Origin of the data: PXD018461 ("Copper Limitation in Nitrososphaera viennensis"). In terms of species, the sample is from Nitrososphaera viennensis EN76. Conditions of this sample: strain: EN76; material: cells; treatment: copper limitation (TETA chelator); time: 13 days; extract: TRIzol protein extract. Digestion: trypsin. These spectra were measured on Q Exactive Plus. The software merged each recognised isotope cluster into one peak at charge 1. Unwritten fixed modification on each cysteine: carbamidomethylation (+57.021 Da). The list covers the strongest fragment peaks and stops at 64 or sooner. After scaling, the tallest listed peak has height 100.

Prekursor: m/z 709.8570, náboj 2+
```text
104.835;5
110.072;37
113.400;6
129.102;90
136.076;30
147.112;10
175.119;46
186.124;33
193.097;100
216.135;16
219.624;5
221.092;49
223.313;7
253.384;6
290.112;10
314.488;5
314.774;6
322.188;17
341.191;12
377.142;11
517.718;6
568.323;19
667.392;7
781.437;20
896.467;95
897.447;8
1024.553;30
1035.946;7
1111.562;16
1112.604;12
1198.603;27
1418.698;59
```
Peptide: GYSSKDNVFVFR
Estimated confidence: secure
Could also be: none found
Modified residues: none; Intensity explained: 63%; Cleavages seen: 8 of 11; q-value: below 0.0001; Protein: Branched-chain-amino-acid aminotransferase (ilvE1, A0A060HE93)
Fragment matches:
a2 193.10
y7 896.47
parent 1418.70
b2 221.09
y1 175.12
y8 1024.55
immonium Y 136.08
y6 781.44
y4 568.32
y2 322.19
int SK 216.14
b4-H2O 377.14
b3-H2O 290.11
y5 667.39